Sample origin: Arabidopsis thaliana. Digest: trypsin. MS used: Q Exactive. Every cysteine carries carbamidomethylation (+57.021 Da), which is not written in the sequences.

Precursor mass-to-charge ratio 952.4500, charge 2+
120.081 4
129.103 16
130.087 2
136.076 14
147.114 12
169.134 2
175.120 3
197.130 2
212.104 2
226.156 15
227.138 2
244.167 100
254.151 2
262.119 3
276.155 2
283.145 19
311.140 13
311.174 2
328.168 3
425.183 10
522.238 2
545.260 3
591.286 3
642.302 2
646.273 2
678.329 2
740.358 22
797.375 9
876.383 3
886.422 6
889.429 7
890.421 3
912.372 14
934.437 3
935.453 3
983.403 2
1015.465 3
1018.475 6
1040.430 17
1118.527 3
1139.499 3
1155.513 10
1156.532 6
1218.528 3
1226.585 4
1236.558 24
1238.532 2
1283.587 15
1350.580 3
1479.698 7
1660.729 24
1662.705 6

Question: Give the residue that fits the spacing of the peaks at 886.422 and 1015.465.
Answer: That is a gap of 129.043, so it matches glutamate (E) (residue mass 129.043).

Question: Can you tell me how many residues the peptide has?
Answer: 18 residues long.

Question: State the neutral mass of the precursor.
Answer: Result 1902.885 Da; calc: (m/z − 1.00728) × 2.

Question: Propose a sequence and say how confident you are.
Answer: {"YFNPVGAHESGSIGEDPK": "99%"}

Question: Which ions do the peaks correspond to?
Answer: 120.081 -> immonium F | 129.103 -> y1-H2O | 130.087 -> y1-NH3 | 136.076 -> immonium Y | 147.114 -> y1 | 169.134 -> internal-PV-CO | 197.130 -> internal-PV | 212.104 -> internal-NP | 226.156 -> y2-H2O | 227.138 -> y2-NH3 | 244.167 -> y2 | 254.151 -> internal-PVG | 262.119 -> internal-FN | 283.145 -> a2 | 311.140 -> b2 | 311.174 -> internal-NPV | 425.183 -> b3 | 522.238 -> b4 | 545.260 -> y5 | 591.286 -> internal-PVGAHE | 642.302 -> y13++ | 678.329 -> b6 | 740.358 -> y15++ | 797.375 -> y16++ | 886.422 -> b8 | 889.429 -> y9 | 1015.465 -> b9 | 1018.475 -> y10 | 1155.513 -> y11 | 1226.585 -> y12 | 1283.587 -> y13 | 1479.698 -> y15 | 1660.729 -> b16

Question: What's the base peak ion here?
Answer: m/z 244.167, ion y2, the last 2 residues (PK), charge 1+.

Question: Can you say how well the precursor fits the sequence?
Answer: The calculated m/z comes out at 952.4447, for an error of +5.6 ppm.

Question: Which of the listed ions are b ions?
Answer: b2, b3, b4, b6, b8, b9 and b16.

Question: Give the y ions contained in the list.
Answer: y1, y2, y5, y9, y10, y11, y12, y13, y15 and y16.